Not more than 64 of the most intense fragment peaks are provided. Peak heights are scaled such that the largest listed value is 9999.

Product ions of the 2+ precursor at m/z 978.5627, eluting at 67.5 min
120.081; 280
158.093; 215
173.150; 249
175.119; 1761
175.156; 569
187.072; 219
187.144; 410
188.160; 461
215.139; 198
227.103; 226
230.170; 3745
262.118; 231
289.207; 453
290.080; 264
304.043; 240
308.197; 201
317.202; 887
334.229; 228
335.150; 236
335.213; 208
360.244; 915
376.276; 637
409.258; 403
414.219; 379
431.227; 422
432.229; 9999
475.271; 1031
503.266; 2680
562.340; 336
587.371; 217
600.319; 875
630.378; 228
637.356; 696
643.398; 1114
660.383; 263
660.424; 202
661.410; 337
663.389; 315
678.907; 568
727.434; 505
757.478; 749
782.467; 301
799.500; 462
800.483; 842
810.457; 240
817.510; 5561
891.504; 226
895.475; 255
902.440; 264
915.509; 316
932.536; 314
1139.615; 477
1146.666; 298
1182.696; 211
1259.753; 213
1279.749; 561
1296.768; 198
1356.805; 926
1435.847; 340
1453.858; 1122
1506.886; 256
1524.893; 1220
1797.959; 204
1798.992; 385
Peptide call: [+229.1629]-SDAPPLTLDGIK[+229.1629]DR
Estimated confidence: 99%
Monoisotopic mass: 1955.1093 Da
Error: +0.8 ppm
Matched intensity: 80%
Backbone bonds with an ion: 9 of 13
Taxon: Mus musculus
Observed mass: 1955.111 Da
Termini: one end was not made by the enzyme
Residues the ladder does not order: T7-L8, G10-D13
Peaks accounted for: 175.12: y1, 817.51: y5, 932.54: y6, 1146.67: y8, 1259.75: y9, 630.38: y9(2+), 1356.81: y10, 678.91: y10(2+), 1453.86: y11, 727.43: y11(2+), 1524.89: y12, 317.20: b1, 432.23: b2, 503.27: b3, 600.32: b4, 810.46: b6, 1139.62: b9, 891.50: b13(2+), 158.09: y1-NH3, 799.50: y5-H2O, 800.48: y5-NH3, 915.51: y6-NH3, 1435.85: y11-H2O, 1506.89: y12-H2O, 414.22: b2-H2O, 289.21: a1, 475.27: a3, 782.47: a6, 187.07: internal-DA, 187.14: internal-LT-CO, 215.14: internal-LT, 308.20: internal-PPL, 637.36: internal-PPLTLD, 643.40: internal-DGIK[+229.1629], 230.17: tag ion

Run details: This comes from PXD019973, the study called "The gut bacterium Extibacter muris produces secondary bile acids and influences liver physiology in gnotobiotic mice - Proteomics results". Taxon: Mus musculus. Conditions of this sample: material: liver. The peptides result from digestion with trypsin. What were the spectra measured on? Q Exactive HF.